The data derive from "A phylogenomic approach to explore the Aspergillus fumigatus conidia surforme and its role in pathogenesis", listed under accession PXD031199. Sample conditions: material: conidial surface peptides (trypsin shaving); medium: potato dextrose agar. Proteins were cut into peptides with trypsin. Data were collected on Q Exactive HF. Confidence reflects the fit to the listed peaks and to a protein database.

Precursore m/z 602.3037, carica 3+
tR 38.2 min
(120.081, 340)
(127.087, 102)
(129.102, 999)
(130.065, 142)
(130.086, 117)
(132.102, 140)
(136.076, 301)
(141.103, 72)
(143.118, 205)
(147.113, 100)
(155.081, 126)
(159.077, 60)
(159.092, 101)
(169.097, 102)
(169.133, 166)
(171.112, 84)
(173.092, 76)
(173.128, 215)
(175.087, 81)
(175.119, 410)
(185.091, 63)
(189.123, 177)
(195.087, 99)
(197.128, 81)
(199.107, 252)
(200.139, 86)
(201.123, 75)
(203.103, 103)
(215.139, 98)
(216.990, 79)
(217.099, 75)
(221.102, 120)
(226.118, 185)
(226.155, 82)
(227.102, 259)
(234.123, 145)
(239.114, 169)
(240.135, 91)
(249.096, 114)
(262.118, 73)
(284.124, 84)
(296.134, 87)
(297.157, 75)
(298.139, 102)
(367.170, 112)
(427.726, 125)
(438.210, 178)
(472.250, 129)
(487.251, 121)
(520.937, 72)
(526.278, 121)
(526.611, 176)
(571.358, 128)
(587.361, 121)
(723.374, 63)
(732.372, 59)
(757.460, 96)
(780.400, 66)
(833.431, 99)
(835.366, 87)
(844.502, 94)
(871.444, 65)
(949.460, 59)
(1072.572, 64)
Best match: NFGPESTNNSGIANKVR - fairly high, 90%
Theoretical neutral mass: 1803.8864 Da; Bonds covered: 6 of 16; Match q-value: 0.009; Precursor neutral mass: 1803.889 Da
Ions assigned: 175.119 y1 | 587.361 y5 | 757.460 y7 | 844.502 y8 | 1072.572 y10 | 262.118 b2 | 234.123 a2 | 120.081 imm F